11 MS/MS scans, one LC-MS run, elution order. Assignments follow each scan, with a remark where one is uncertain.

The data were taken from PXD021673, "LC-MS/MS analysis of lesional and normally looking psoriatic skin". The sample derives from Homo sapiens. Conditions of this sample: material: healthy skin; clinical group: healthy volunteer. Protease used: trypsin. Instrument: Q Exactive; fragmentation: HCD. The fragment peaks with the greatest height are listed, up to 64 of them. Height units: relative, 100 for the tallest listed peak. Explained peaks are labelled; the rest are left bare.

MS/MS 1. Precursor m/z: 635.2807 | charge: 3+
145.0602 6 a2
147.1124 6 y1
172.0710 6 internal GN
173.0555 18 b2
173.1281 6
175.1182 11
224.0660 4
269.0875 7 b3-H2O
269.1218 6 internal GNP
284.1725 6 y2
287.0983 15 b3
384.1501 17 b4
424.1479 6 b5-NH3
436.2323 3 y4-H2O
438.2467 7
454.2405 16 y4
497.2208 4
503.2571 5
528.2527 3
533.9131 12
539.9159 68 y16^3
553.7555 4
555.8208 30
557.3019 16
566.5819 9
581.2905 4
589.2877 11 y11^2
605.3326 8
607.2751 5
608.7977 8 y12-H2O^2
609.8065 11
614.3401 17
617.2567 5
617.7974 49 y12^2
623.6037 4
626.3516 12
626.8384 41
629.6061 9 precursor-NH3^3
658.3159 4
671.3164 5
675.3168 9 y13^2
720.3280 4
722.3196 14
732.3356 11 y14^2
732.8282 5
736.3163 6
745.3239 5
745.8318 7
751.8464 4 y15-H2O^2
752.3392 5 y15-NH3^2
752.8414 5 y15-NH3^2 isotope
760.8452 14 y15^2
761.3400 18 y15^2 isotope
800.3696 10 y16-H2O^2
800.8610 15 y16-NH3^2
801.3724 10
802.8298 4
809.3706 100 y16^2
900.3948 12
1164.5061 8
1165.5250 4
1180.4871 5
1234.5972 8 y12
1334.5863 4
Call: DGNPGNDGPP[Oxidation]GRDGQP[Oxidation]GHK (favoured, 70%)

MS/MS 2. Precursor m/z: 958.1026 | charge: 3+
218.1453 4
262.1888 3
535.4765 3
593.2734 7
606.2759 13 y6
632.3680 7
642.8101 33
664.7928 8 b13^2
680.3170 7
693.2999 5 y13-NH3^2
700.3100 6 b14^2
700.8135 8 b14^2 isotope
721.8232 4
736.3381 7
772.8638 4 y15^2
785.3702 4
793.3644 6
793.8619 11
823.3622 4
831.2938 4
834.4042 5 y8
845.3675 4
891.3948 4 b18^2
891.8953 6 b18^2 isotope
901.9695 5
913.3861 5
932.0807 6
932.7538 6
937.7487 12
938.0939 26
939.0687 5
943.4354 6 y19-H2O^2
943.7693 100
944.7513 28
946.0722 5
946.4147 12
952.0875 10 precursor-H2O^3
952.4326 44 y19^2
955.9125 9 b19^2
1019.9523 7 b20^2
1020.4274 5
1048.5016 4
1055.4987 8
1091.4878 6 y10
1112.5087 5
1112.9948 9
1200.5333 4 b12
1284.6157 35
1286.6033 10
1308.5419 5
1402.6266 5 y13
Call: SGTRHTQNSSSGQAASSHEQAR[Deamidated]SSAGER (uncertain, 40%)

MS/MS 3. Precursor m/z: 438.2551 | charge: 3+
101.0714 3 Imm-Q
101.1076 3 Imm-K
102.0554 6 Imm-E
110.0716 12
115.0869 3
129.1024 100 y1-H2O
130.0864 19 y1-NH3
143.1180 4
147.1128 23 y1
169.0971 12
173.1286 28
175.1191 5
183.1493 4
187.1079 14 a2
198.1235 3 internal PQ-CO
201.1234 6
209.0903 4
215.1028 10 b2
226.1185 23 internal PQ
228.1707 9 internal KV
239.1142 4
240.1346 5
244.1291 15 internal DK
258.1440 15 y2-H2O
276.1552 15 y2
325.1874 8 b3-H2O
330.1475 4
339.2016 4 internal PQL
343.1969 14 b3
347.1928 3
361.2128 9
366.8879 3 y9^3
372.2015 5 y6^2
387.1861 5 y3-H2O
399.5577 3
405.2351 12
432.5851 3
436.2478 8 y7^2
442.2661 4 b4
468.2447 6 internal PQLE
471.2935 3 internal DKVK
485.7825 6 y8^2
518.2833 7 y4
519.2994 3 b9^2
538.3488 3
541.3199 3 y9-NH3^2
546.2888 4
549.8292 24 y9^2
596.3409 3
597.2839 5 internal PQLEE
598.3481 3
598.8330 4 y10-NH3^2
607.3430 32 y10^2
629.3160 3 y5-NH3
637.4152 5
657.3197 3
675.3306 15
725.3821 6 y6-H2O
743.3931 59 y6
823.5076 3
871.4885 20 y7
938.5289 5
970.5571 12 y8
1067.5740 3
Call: VDKVKPQLEEK (secure, 99%)
Molecular formula: C58H101N15O19; Theoretical neutral mass: 1311.7398 Da; Source protein: Cystatin-A (CSTA, P01040)

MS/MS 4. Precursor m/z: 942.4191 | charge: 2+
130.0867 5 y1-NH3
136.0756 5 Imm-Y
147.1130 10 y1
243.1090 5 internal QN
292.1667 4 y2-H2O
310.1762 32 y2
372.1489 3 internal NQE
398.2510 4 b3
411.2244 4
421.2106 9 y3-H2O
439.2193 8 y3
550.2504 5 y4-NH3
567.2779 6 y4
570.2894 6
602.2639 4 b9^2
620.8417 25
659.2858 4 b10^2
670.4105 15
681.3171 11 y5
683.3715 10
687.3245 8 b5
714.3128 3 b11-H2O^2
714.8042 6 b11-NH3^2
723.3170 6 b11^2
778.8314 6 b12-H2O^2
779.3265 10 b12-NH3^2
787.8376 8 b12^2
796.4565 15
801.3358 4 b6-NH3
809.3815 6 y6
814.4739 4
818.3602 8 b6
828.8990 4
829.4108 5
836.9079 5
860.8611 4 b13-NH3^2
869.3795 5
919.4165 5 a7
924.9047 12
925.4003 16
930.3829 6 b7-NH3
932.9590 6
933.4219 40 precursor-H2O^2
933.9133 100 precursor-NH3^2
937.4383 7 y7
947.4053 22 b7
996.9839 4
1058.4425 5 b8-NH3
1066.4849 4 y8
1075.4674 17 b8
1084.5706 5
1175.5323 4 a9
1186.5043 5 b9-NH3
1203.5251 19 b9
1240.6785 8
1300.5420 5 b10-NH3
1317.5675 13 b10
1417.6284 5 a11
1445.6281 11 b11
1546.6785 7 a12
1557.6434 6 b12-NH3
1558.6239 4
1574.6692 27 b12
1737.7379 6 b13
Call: QLRC[Carbamidomethyl]EMEQQNQEYK (secure, 99%)
Molecular formula: C76H122N24O28S2; Theoretical neutral mass: 1882.8302 Da

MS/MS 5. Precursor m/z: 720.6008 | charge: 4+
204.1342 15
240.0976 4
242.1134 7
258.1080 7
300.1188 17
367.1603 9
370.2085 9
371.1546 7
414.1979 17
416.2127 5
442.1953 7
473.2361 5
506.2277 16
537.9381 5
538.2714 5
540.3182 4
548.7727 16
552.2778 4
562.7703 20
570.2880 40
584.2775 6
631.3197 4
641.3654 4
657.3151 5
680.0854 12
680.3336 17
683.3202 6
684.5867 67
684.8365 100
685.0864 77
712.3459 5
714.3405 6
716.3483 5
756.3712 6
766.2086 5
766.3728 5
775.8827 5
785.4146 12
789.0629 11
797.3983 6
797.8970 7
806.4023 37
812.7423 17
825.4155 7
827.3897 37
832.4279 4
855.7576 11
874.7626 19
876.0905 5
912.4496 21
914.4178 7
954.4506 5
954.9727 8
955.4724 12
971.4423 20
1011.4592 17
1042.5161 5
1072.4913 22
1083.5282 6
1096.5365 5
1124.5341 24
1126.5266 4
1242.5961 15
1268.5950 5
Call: no peptide assigned

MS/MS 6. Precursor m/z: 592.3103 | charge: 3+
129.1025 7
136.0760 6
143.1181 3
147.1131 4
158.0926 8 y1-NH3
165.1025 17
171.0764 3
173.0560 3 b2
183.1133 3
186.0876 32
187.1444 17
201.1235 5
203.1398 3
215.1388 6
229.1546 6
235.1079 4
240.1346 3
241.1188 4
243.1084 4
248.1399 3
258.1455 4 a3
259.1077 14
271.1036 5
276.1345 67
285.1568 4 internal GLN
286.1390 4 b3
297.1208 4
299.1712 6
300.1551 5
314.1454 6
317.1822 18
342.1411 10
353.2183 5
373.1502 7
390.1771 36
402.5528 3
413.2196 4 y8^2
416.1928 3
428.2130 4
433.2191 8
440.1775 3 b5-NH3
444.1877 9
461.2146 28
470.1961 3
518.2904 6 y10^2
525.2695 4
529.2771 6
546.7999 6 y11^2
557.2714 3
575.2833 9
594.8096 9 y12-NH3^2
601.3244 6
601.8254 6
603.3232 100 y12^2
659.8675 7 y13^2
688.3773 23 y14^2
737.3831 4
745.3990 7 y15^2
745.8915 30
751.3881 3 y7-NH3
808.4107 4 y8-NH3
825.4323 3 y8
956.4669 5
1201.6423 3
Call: DGLNGLP[Oxidation]GPIGPP[Oxidation]GP[Oxidation]RGR (outside chance, 20%); else DGLNGLP[Oxidation]GPIGP[Oxidation]P[Oxidation]GPRGR (outside chance, 20%)

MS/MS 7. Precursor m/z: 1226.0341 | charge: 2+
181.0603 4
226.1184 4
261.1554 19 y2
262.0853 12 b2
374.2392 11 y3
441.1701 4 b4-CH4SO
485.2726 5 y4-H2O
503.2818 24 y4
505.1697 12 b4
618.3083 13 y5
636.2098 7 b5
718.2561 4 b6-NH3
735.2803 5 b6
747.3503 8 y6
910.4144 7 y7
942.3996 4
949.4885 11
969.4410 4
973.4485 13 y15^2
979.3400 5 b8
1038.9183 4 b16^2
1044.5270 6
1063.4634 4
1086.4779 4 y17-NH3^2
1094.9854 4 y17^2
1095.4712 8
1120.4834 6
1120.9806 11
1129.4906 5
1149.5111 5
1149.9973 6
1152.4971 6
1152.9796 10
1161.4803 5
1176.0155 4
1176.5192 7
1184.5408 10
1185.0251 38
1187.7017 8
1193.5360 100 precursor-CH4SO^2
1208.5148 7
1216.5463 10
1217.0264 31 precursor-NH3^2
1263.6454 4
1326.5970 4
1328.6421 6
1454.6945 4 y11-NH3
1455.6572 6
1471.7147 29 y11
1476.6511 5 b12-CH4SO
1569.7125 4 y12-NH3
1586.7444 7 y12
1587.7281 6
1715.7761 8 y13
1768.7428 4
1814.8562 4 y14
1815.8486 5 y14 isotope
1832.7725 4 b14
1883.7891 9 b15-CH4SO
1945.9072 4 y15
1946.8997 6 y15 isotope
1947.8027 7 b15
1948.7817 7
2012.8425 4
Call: NM[Oxidation]QDMVEDYRNKYEDEINK as its M+1 isotope (secure, 99%)
Molecular formula: C101H156N28O39S2; Theoretical neutral mass: 2449.0526 Da; Source protein: Keratin, type II cytoskeletal 1 (KRT1, P04264)

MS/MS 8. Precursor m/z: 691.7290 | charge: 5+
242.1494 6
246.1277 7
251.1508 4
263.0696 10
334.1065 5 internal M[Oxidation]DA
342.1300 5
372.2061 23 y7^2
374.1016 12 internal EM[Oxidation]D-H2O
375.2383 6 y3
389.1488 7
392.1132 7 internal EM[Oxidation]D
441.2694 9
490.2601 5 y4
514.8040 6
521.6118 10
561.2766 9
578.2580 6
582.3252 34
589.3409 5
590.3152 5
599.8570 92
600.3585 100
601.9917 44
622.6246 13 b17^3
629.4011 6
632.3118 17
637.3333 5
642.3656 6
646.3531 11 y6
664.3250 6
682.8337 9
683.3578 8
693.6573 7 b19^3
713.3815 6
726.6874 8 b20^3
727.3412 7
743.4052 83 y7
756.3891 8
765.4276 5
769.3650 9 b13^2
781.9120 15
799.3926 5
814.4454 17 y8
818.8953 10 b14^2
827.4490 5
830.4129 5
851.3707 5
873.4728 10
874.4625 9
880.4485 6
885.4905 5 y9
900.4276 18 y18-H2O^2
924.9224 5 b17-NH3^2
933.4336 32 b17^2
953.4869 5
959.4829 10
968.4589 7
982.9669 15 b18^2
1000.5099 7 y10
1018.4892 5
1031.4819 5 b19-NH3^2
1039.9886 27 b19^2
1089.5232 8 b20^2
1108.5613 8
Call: KNHEEEMNALRGQVGGDVNVEM[Oxidation]DAAPGVDLSR as its M+1 isotope (probable, 90%)
Molecular formula: C140H229N45O53S2; Theoretical neutral mass: 3452.6049 Da; Source protein: Keratin, type I cytoskeletal 14 (KRT14, P02533)

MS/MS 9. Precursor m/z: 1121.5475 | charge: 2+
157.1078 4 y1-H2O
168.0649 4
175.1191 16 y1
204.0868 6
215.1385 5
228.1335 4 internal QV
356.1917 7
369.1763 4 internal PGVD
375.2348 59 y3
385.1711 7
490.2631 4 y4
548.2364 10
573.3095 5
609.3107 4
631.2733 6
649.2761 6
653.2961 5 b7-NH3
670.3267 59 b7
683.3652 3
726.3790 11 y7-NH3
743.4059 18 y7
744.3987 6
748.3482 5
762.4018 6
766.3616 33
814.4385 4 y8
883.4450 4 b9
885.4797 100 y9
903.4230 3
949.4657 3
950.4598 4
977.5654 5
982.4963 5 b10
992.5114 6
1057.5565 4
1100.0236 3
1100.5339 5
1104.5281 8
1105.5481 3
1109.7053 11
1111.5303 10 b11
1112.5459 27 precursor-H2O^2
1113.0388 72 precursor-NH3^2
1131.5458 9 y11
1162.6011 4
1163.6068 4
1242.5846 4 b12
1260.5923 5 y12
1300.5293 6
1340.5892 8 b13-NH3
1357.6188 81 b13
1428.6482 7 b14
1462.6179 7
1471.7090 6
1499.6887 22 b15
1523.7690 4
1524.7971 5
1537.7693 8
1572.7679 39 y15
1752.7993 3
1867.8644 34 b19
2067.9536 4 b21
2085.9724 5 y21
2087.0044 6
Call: RGQVGGDVNVEMDAAPGVDLSR (secure, 99%)
Molecular formula: C91H152N30O34S; Theoretical neutral mass: 2241.0808 Da; Source protein: Keratin, type I cytoskeletal 14 (KRT14, P02533)

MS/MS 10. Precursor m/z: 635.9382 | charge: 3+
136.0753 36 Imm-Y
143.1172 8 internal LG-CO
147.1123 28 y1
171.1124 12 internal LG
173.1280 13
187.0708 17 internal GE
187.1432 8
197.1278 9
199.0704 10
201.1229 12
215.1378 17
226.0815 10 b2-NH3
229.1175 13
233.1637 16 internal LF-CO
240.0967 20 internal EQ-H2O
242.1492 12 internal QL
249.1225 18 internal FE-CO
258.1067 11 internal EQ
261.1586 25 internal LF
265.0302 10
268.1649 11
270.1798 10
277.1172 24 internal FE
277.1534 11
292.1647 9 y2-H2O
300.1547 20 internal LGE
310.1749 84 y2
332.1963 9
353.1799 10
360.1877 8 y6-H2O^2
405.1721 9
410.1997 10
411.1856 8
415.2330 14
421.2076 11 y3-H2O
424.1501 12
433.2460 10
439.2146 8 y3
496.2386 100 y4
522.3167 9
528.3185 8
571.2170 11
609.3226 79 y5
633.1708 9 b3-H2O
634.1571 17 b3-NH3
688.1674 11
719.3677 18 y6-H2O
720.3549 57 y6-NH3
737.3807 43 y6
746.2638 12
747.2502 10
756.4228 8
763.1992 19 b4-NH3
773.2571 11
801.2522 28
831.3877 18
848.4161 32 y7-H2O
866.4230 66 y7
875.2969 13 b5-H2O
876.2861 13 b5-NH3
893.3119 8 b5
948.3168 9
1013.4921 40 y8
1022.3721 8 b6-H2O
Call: QNC[Glutathione]ELFEQLGEYK (probable, 90%)
Molecular formula: C80H120N20O30S2; Theoretical neutral mass: 1904.7921 Da; Source protein: Albumin (ALB, P02768)

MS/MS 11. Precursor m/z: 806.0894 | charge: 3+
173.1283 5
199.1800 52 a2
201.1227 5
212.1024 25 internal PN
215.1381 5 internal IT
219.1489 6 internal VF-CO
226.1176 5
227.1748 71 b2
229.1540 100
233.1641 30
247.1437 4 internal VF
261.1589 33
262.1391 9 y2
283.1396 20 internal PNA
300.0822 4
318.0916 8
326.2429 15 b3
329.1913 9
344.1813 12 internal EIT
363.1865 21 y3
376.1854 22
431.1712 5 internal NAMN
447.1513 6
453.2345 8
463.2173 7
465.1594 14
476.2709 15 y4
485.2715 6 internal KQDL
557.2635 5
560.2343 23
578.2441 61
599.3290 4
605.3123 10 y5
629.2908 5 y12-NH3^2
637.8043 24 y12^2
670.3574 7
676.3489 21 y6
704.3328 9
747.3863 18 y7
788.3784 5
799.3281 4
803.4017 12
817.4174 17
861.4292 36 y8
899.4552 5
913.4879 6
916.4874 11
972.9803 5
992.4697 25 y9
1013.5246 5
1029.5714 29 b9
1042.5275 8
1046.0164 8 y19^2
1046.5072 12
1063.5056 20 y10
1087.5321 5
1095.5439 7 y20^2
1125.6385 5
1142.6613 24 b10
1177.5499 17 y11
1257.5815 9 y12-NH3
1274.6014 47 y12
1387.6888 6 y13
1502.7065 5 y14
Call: LLVFANKQDLPNAMNAAEITDK (secure, 99%)
Molecular formula: C106H174N28O34S; Theoretical neutral mass: 2415.2468 Da